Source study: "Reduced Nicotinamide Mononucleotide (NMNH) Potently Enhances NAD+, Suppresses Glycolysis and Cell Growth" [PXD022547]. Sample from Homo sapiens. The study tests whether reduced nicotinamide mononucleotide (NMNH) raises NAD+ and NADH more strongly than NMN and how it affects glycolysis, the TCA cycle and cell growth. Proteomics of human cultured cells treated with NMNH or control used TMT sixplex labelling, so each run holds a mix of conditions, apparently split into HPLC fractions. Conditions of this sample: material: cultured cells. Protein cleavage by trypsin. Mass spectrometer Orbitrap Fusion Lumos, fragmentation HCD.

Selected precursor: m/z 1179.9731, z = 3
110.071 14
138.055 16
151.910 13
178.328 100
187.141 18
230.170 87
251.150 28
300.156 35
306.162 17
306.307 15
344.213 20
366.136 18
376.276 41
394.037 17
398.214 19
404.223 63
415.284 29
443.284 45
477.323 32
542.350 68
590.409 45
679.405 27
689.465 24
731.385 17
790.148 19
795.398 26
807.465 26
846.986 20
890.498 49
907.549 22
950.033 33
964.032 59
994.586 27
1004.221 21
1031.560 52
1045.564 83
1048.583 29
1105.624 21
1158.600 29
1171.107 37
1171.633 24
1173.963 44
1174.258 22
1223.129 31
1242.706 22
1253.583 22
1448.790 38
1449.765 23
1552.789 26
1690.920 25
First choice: [TMT6plex]-VQVEYK[Lactyl]GETK[TMT6plex]SFYPEEVSSMVLTK[TMT6plex] [low]
Identified fragments: 376.276 = y1; 477.323 = y2; 590.409 = y3; 689.465 = y4; 907.549 = y6; 994.586 = y7; 1448.790 = y11; 1048.583 = b6; 1105.624 = b7; 846.986 = b10^2+; 890.498 = b11^2+; 964.032 = b12^2+; 1045.564 = b13^2+; 1158.600 = b15^2+; 1223.129 = b16^2+; 1031.560 = b6-NH3; 1173.963 = precursor-H2O^3+; 230.170 = whole tag